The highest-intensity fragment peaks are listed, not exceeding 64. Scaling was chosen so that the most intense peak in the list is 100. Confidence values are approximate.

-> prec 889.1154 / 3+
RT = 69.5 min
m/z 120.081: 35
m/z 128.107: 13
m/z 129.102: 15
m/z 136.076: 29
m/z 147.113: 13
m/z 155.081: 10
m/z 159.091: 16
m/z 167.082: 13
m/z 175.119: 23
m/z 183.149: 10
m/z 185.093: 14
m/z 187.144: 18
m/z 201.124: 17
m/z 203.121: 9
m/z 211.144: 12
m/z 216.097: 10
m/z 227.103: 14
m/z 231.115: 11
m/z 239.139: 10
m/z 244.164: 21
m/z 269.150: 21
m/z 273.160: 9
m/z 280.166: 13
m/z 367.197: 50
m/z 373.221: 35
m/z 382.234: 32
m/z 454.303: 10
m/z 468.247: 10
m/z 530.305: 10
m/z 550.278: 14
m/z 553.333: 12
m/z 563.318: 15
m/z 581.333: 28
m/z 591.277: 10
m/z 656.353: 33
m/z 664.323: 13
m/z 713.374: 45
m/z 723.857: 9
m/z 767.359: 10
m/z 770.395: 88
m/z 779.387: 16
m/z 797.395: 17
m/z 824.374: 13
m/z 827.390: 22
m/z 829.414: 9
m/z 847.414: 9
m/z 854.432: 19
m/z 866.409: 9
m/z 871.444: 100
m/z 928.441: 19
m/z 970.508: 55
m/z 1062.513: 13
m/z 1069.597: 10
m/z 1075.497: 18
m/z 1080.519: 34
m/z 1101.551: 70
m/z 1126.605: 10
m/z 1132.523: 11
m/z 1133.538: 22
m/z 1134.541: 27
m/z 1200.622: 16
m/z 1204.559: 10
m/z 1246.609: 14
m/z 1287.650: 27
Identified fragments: none
Call: unassigned

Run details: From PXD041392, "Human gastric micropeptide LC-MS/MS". Organism of origin: Homo sapiens. Sample conditions: extract: 3-10 kDa ultrafiltration fraction. Proteins were cut into peptides with trypsin. MS2 spectra: HCD, acquired on Orbitrap Fusion Lumos.